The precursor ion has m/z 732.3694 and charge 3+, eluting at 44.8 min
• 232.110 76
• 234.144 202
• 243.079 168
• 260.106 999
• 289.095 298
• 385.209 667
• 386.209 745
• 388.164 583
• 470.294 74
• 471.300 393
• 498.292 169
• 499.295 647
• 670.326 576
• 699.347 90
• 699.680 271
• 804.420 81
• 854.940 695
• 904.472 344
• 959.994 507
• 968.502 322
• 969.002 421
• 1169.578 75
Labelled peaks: y6 = 670.33, y16(2+) = 804.42, y17(2+) = 854.94, y18(2+) = 904.47, y19(2+) = 968.50, y20(3+) = 699.35, b2 = 260.11, b3 = 388.16, y19-NH3(2+) = 959.99, a2 = 232.11, internal C(cam)Q = 289.10, y19(2+) isotope = 969.00
Candidate peptides:
#1 VC(cam)QVTGKGPVTGNNISHANNK, 90%
Modified residues: carbamidomethylation on C2 | Calculated mass: 2194.0913 Da | Mass error: -2.2 ppm | Bonds covered: 6 of 20 | From protein: Large ribosomal subunit protein bL28 (rpmB, Q88C99) | Neutral mass: 2194.086 Da

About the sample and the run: Organism: Pseudomonas putida KT2440. Conditions of this sample: strain: PaW85 (KT2440 isogenic); material: whole cells; genotype: rluA deletion; medium: M9 glucose + casamino acids; time: mid-log phase. Protease for the digest: trypsin. Which instrument? LTQ Orbitrap XL.